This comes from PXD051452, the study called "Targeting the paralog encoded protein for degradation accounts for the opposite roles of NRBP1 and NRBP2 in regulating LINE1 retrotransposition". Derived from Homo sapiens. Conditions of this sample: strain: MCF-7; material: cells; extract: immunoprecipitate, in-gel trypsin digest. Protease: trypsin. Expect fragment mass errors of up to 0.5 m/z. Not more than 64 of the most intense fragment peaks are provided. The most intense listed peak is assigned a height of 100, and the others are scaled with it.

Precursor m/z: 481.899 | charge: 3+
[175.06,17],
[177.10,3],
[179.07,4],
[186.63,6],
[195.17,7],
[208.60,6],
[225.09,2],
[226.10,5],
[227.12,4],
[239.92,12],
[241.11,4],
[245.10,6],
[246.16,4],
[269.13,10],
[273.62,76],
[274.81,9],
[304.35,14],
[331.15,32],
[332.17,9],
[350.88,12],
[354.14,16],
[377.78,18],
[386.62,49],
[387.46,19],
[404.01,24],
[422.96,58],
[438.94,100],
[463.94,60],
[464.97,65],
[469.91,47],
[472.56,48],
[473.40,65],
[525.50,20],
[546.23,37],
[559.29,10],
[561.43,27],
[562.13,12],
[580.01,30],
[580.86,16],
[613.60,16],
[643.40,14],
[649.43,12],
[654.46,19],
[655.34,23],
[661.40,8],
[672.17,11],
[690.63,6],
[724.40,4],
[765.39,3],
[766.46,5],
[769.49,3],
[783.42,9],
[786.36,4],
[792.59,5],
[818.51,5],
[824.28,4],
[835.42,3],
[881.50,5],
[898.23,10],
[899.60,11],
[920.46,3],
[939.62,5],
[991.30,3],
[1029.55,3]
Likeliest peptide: ERPAAEEDGGKER
Confidence: secure
Molecular formula: C57H94N20O24; Matched intensity: 20%; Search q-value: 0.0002; Protein: BAH and coiled-coil domain-containing protein 1 (BAHCC1, Q9P281); Species: Homo sapiens; Order not shown by the fragments: E1-R2, P3-A5, G9-K11
Fragment annotation: y1 = 175.06, y2 = 304.35, y5 = 546.23, y6 = 661.40, y11^2+ = 580.01, b5 = 525.50, b6 = 654.46, b7 = 783.42, y6-18 = 643.40, b2-17 = 269.13, b7-18 = 765.39, b7-17 = 766.46, b8-17 = 881.50, b11-18^2+ = 562.13, y6^2+ or y9^3+ = 331.15